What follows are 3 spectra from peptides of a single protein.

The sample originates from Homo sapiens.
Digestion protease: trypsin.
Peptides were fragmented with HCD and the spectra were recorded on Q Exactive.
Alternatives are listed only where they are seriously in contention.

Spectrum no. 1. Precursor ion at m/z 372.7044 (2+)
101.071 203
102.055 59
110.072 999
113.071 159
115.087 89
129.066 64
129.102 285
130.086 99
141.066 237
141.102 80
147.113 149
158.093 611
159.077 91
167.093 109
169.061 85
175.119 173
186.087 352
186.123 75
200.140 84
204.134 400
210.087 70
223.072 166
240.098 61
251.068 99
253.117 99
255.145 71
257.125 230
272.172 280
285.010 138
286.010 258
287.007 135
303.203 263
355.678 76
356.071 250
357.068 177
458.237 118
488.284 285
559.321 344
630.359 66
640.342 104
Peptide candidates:
- NAAGQVGK (confident)
Fragment ions: 101.071 -> immonium Q, 129.102 -> y1-H2O, 130.086 -> y1-NH3, 147.113 -> y1, 158.093 -> a2, 169.061 -> b2-NH3, 186.087 -> b2, 186.123 -> y2-H2O, 204.134 -> y2, 240.098 -> b3-NH3, 257.125 -> b3, 303.203 -> y3, 488.284 -> y5, 559.321 -> y6, 630.359 -> y7

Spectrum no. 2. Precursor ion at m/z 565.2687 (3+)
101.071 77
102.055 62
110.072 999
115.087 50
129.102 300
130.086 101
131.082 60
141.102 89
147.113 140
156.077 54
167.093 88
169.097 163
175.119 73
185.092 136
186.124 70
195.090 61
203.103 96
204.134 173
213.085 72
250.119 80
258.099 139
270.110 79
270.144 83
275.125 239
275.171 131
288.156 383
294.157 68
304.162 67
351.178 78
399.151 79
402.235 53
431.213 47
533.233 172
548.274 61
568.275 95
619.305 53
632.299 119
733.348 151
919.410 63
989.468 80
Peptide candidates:
- HHGVHHGANQAGSEAGK (confident)
Fragment ions: 101.071 -> immonium Q, 102.055 -> immonium E, 110.072 -> immonium H, 129.102 -> y1-H2O, 130.086 -> y1-NH3, 147.113 -> y1, 167.093 -> internal HG-CO, 186.124 -> y2-H2O, 195.090 -> internal HG, 204.134 -> y2, 275.125 -> b2, 275.171 -> y3, 294.157 -> internal HGV, 431.213 -> b4, 548.274 -> y6, 568.275 -> b5, 619.305 -> y7, 632.299 -> y13(2+), 989.468 -> y11

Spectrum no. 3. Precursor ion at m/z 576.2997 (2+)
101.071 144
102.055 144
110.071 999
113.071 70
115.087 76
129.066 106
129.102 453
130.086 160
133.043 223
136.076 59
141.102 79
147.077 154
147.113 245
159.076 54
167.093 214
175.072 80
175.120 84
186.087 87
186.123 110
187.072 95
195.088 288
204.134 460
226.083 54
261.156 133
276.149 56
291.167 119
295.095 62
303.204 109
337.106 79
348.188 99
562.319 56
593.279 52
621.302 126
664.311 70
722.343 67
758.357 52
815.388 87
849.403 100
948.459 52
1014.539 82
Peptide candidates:
- HGVNNAAGQVGK (confident)
Fragment ions: 101.071 -> immonium Q, 110.071 -> immonium H, 129.066 -> internal AG, 129.102 -> y1-H2O, 130.086 -> y1-NH3, 147.113 -> y1, 167.093 -> a2, 186.087 -> internal NA, 186.123 -> y2-H2O, 195.088 -> b2, 204.134 -> y2, 276.149 -> b3-H2O, 303.204 -> y3, 593.279 -> b6, 664.311 -> b7, 849.403 -> b9, 948.459 -> b10, 1014.539 -> y11

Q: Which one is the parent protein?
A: Suprabasin (SBSN, Q6UWP8).

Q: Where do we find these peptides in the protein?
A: HGVNNAAGQVGK (117-128), NAAGQVGK (121-128), HHGVHHGANQAGSEAGK (135-151).

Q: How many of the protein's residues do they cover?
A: The coverage comes to 29 of 590 residues, or 5%.